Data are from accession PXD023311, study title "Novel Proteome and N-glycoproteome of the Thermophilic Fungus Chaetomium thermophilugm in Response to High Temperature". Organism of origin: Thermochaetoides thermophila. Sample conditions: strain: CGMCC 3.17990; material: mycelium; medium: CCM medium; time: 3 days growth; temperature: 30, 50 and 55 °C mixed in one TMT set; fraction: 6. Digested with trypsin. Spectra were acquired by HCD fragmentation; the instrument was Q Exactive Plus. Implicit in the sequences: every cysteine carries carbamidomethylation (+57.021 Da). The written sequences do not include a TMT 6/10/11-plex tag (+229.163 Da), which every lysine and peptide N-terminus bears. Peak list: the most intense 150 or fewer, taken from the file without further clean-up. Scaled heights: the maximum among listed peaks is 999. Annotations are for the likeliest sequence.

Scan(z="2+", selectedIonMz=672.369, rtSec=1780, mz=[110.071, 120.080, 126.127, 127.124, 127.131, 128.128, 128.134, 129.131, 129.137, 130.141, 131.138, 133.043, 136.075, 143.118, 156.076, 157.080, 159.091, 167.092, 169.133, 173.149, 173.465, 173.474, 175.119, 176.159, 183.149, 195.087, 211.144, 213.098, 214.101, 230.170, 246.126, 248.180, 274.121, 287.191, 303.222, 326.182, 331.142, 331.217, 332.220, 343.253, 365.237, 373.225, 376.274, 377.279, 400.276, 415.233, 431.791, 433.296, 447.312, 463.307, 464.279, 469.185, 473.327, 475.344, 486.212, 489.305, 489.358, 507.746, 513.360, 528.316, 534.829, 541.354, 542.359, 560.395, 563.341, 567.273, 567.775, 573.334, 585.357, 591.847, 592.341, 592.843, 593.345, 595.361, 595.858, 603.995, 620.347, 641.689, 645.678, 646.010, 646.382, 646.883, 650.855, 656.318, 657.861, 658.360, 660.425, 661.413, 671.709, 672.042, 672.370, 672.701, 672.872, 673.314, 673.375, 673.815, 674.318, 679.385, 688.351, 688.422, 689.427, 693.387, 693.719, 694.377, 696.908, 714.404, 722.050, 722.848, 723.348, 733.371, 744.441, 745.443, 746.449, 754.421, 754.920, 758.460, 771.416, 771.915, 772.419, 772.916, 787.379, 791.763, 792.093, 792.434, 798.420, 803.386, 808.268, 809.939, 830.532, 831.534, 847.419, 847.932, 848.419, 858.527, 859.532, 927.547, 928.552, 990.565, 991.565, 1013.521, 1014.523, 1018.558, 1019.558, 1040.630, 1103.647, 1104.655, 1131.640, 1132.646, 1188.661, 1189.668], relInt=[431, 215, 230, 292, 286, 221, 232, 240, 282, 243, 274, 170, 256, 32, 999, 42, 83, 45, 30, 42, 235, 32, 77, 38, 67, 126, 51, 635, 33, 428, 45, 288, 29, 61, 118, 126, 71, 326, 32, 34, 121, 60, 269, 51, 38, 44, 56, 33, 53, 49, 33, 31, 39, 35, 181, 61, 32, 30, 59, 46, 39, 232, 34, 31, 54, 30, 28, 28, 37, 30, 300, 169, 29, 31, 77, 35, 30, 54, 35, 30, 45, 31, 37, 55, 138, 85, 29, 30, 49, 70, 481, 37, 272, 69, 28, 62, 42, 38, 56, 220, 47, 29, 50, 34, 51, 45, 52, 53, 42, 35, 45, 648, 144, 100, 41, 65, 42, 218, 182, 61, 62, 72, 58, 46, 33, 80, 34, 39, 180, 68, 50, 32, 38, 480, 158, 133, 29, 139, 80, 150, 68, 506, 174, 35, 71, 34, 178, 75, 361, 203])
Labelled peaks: 156.076: y1; 745.443: b5; 213.098: y2; 1018.558: b7; 672.370: precursor(2+); 858.527: b6; 110.071: H immonium; 230.170: tag ion; 1188.661: b9; 331.217: b1; 127.124: reporter; 127.131: reporter; 129.137: reporter; 131.138: reporter; 672.872: precursor(2+) isotope; 130.141: reporter; 129.131: reporter; 128.134: reporter; 541.354: b3; 126.127: reporter; 128.128: reporter; 688.422: b4; 120.080: F immonium; 1189.668: b9 isotope; 486.212: y4; 830.532: a6; 1131.640: b8; 1019.558: b7 isotope; 133.043: C(cam) immonium; 859.532: b6 isotope; 1013.521: y9; 746.449: b5 isotope; 990.565: a7; 326.182: y3; 195.087: y2-H2O; 303.222: a1; 991.565: a7 isotope; 803.386: y7; 1132.646: b8 isotope; 1103.647: a8; 331.142: int. GIC; 1014.523: y9 isotope; 831.534: a6 isotope; 183.149: int. PI-CO; 513.360: a3; 688.351: int. PIFGIC; 656.318: y6; 211.144: int. PI; 689.427: b4 isotope; 528.316: int. PIFGI; 246.126: int. IC-CO; 415.233: int. PIFG; 157.080: y1 isotope; 400.276: a2; 1104.655: a8 isotope; 542.359: b3 isotope; 214.101: y2 isotope; 332.220: b1 isotope; 660.425: a4; 274.121: int. IC; 673.375: precursor(2+) 2nd isotope
Putative peptide: TPIFGICLGH
Estimated confidence: very high
Also possible: n/a
Chemical formula: C59[13C]4H99N14[15N]O15S
Calculated monoisotopic mass: 1342.7270 Da
Cleavages seen: 8 of 9
From protein: Pyrimidine-specific carbamoyl phosphate synthase-aspartate carbamoyl transferase (CTHT_0032600, G0S583)
Residues: 311-320
Taxon: Chaetomium thermophilum